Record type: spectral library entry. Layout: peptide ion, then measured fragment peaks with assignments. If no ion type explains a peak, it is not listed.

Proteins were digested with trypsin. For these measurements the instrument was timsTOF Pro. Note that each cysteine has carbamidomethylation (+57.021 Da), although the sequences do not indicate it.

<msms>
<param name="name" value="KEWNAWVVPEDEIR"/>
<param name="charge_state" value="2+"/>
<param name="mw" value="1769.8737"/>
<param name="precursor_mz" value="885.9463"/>
<ions>
<ion mass_to_charge="541.24" rel="2" label="b(4)-NH3"/>
<ion mass_to_charge="584.25" rel="1" label="internal PEDEI"/>
<ion mass_to_charge="612.27" rel="2" label="b(5)-NH3"/>
<ion mass_to_charge="629.30" rel="3" label="b(5)"/>
<ion mass_to_charge="758.36" rel="15" label="y(6)"/>
<ion mass_to_charge="815.38" rel="2" label="b(6)"/>
<ion mass_to_charge="857.43" rel="10" label="y(7)"/>
<ion mass_to_charge="914.44" rel="2" label="b(7)"/>
<ion mass_to_charge="956.50" rel="5" label="y(8)"/>
<ion mass_to_charge="1013.52" rel="3" label="b(8)"/>
<ion mass_to_charge="1142.57" rel="5" label="y(9)"/>
<ion mass_to_charge="1213.62" rel="3" label="y(10)"/>
<ion mass_to_charge="1327.65" rel="1" label="y(11)"/>
<ion mass_to_charge="1513.75" rel="2" label="y(12)"/>
<ion mass_to_charge="1770.87" rel="100" label="precursor"/>
</ions>
</msms>
Estimated confidence: secure, 99%

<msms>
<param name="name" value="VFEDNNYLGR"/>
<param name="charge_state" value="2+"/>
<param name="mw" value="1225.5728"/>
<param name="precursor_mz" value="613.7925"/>
<ions>
<ion mass_to_charge="345.22" rel="9" label="y(3)"/>
<ion mass_to_charge="508.28" rel="27" label="y(4)"/>
<ion mass_to_charge="605.30" rel="6" label="y(5)-NH3"/>
<ion mass_to_charge="622.33" rel="19" label="y(5)"/>
<ion mass_to_charge="719.34" rel="11" label="y(6)-NH3"/>
<ion mass_to_charge="736.37" rel="61" label="y(6)"/>
<ion mass_to_charge="851.40" rel="78" label="y(7)"/>
<ion mass_to_charge="962.43" rel="35" label="y(8)-H2O"/>
<ion mass_to_charge="980.44" rel="100" label="y(8)"/>
<ion mass_to_charge="1127.50" rel="39" label="y(9)"/>
</ions>
</msms>
Estimated confidence: secure, 99%

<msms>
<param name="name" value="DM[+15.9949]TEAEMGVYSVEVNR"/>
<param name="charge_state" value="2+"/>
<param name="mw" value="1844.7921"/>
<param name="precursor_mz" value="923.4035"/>
<ions>
<ion mass_to_charge="289.16" rel="12" label="y(2)"/>
<ion mass_to_charge="388.22" rel="11" label="y(3)"/>
<ion mass_to_charge="493.16" rel="23" label="b(4)"/>
<ion mass_to_charge="517.27" rel="66" label="y(4)"/>
<ion mass_to_charge="616.33" rel="43" label="y(5)"/>
<ion mass_to_charge="693.24" rel="40" label="b(6)"/>
<ion mass_to_charge="703.37" rel="85" label="y(6)"/>
<ion mass_to_charge="824.27" rel="28" label="b(7)"/>
<ion mass_to_charge="863.29" rel="13" label="b(8)-H2O"/>
<ion mass_to_charge="866.43" rel="100" label="y(7)"/>
<ion mass_to_charge="881.30" rel="14" label="b(8)"/>
<ion mass_to_charge="891.40" rel="30" label="precursor-CH4SO(2+)"/>
<ion mass_to_charge="980.37" rel="24" label="b(9)"/>
<ion mass_to_charge="1022.52" rel="33" label="y(9)"/>
<ion mass_to_charge="1153.56" rel="34" label="y(10)"/>
<ion mass_to_charge="1282.60" rel="16" label="y(11)"/>
<ion mass_to_charge="1353.65" rel="24" label="y(12)"/>
</ions>
</msms>
Estimated confidence: secure, 99%